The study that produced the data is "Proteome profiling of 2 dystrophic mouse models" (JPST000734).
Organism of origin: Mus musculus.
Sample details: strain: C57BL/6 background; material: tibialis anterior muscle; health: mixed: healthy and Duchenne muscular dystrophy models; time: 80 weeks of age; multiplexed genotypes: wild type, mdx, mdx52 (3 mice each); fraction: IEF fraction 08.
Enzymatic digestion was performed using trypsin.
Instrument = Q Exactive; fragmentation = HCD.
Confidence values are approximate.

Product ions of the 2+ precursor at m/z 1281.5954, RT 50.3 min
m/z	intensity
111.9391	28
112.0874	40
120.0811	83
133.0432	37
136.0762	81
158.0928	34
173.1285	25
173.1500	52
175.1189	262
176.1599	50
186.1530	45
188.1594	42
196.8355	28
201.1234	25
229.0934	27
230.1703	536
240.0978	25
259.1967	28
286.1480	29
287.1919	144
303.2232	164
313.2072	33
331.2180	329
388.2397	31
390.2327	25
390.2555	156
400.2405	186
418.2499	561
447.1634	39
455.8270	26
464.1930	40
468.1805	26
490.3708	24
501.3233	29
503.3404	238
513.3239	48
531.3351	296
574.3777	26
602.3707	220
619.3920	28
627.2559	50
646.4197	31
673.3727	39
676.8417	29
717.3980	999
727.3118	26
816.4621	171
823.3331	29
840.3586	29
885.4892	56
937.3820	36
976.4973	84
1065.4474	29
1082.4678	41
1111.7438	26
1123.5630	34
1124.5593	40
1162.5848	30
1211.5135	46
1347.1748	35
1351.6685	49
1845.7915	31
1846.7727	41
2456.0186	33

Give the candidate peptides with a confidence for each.
(+229.16)-TSLADVC(+57.02)FVEEQNNVYC(+57.02)ER, 0.99

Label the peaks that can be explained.
112.0874 [immonium R-NH3], 120.0811 [immonium F], 133.0432 [immonium C(cam)], 136.0762 [immonium Y], 158.0928 [y1-NH3], 173.1285 [int(SL-CO)], 175.1189 [y1], 201.1234 [int(SL)], 229.0934 [int(NN)], 230.1703 [intact tag], 286.1480 [y2-H2O], 303.2232 [a1], 331.2180 [b1], 390.2555 [a2], 400.2405 [b2-H2O], 418.2499 [b2], 447.1634 [y3-NH3], 464.1930 [y3], 503.3404 [a3], 513.3239 [b3-H2O], 531.3351 [b3], 574.3777 [a4], 602.3707 [b4], 627.2559 [y4], 717.3980 [b5], 816.4621 [b6], 823.3331 [y6-NH3], 937.3820 [y7-NH3], 976.4973 [b7], 1065.4474 [y8-NH3], 1082.4678 [y8], 1123.5630 [b8], 1124.5593 [b8 13C], 1211.5135 [y9], 1351.6685 [b10], 1845.7915 [y14]

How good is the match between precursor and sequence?
With a calculated m/z of 1281.5937, the error comes to +1.3 ppm.

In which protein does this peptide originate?
LIM domain-binding protein 3 (Ldb3, Q9JKS4), residues 578 to 596.